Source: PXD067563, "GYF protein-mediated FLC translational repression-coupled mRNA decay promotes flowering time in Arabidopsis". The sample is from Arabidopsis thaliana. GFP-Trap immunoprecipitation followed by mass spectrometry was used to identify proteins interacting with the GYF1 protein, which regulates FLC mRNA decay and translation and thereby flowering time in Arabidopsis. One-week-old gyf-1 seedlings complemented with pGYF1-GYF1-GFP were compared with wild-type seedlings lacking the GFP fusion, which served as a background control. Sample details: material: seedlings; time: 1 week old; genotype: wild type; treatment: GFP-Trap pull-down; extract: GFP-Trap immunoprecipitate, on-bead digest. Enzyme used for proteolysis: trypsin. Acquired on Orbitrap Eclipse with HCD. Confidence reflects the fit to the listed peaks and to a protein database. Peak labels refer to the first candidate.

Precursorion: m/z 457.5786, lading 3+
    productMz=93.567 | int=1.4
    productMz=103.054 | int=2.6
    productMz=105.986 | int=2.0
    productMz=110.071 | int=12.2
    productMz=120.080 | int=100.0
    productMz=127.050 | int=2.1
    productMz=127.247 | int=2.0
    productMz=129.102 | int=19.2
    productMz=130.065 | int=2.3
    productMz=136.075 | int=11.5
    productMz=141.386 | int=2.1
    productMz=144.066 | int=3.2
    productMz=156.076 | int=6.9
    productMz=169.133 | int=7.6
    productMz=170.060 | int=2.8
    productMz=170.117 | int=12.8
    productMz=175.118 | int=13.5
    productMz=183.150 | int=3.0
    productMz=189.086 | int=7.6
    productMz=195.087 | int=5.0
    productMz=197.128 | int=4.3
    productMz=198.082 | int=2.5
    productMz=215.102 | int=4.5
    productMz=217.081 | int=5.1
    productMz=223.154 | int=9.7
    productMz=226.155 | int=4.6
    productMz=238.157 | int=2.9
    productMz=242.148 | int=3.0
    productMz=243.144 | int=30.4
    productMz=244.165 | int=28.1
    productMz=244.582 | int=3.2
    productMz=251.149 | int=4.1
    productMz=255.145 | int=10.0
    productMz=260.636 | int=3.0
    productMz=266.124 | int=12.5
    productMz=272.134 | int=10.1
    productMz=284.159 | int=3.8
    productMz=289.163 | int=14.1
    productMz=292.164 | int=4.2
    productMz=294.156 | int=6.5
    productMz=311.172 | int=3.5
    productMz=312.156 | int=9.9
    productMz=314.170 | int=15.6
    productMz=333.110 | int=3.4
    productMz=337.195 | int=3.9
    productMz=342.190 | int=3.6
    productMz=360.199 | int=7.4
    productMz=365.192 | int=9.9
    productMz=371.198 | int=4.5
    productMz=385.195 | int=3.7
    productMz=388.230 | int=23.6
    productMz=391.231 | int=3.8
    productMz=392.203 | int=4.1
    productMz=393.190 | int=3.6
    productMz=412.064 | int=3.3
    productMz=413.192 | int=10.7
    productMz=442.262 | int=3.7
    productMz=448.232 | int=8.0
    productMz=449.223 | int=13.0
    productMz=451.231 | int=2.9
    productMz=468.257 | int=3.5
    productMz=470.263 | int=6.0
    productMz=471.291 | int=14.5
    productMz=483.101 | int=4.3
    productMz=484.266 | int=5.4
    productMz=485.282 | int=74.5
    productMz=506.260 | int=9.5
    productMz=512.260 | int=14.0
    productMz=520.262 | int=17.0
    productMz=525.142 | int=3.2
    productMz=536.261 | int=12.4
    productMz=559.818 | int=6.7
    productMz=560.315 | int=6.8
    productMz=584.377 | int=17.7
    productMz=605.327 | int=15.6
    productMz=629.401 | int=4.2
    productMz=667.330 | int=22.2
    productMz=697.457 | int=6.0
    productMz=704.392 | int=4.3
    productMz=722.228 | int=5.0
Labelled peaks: 156.076 = y1; 255.145 = y2; 392.203 = y3; 449.223 = y4; 520.262 = y5; 260.636 = y5++; 667.330 = y6; 292.164 = b2; 391.231 = b3; 506.260 = b4; 605.327 = b5; 704.392 = b6; 266.124 = int AGH; 294.156 = int GHV; 314.170 = int VDV; 365.192 = int AGHV; 413.192 = int FAGH; 442.262 = int KVDV; 110.071 = imm(H); 120.080 = imm(F); 136.075 = imm(Y)
Plausible peptides: {"YKVDVVFAGHVH": 0.99}
Modifications: none | Calculated mass: 1369.7143 Da | Share of listed intensity explained: 38% | Backbone bonds with an ion: 10 of 11 | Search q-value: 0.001 | Precursor neutral mass: 1369.714 Da | Cleavage: one end was not made by the enzyme | Order not shown by the fragments: Y1-K2